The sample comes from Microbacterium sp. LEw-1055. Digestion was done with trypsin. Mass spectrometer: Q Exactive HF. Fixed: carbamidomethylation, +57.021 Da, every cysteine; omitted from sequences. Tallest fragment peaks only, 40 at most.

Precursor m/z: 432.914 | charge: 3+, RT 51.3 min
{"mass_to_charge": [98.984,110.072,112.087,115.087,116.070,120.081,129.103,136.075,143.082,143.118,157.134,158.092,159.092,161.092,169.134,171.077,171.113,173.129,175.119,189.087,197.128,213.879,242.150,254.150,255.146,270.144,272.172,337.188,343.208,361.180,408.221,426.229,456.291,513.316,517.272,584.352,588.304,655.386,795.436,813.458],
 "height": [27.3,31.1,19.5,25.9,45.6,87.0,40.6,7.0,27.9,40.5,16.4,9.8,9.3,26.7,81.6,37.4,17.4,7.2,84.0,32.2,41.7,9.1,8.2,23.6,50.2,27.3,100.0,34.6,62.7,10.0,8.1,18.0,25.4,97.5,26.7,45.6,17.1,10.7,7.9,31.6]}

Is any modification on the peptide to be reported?
Nope.

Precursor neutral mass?
Computed: 1295.720 Da. Method: (m/z − 1.00728) × 3.

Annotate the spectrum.
112.087 [imm R-NH3], 115.087 [AA-CO internal], 143.082 [AA internal], 143.118 [GL-CO internal], 158.092 [y1-NH3], 161.092 [a2], 169.134 [VP-CO internal], 171.077 [b2-H2O], 171.113 [GL internal], 175.119 [y1], 189.087 [b2], 197.128 [VP internal], 242.150 [AGL internal], 254.150 [PVG internal], 255.146 [y2-NH3], 270.144 [b3-H2O], 272.172 [y2], 343.208 [y3], 456.291 [y4], 513.316 [y5], 584.352 [y6], 655.386 [y7], 795.436 [y9-H2O], 813.458 [y9]

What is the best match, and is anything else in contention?
STVPVGTAAGLAPR
Probability correct: 99%